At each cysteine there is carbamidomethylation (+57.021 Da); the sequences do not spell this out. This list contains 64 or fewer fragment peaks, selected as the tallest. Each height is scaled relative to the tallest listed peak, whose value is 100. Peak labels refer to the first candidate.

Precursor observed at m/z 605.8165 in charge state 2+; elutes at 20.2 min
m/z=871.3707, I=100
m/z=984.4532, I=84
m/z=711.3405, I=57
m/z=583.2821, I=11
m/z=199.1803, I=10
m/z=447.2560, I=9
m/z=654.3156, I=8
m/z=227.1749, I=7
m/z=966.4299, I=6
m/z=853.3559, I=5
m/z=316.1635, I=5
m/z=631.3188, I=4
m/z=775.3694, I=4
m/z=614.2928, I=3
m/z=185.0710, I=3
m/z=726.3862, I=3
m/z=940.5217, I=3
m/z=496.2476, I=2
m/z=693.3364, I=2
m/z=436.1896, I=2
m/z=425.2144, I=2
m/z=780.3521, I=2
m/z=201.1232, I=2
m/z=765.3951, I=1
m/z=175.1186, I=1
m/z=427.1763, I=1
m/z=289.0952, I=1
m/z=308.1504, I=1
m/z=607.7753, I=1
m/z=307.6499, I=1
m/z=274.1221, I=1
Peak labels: 175.1186 -> y1 +R | 425.2144 -> y3 +YS | 496.2476 -> y4 +A | 583.2821 -> y5 +S | 654.3156 -> y6 +A | 711.3405 -> y7 +G | 871.3707 -> y8 +C | 436.1896 -> y8 2+ | 984.4532 -> y9 +I | 227.1749 -> b2 +LI | 693.3364 -> y7-H2O | 853.3559 -> y8-H2O | 199.1803 -> a2 | 274.1221 -> int IC | 289.0952 -> int CGA
Rank 1: LIICGASAYSR
Confidence: 0.99
Modified residues: only the fixed ones
Formula: C52H87N15O16S
Precursor mass error: +0.7 ppm

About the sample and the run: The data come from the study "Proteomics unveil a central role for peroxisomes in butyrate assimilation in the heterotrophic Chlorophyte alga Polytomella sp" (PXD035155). Species sampled: Polytomella sp. SAG 198.80. Recorded for this sample: strain: SAG 198.80; material: cells; medium: HAP medium with acetate (1 gC/L); time: exponential growth phase. Enzymatic digestion was performed using trypsin. Run on Q Exactive HF.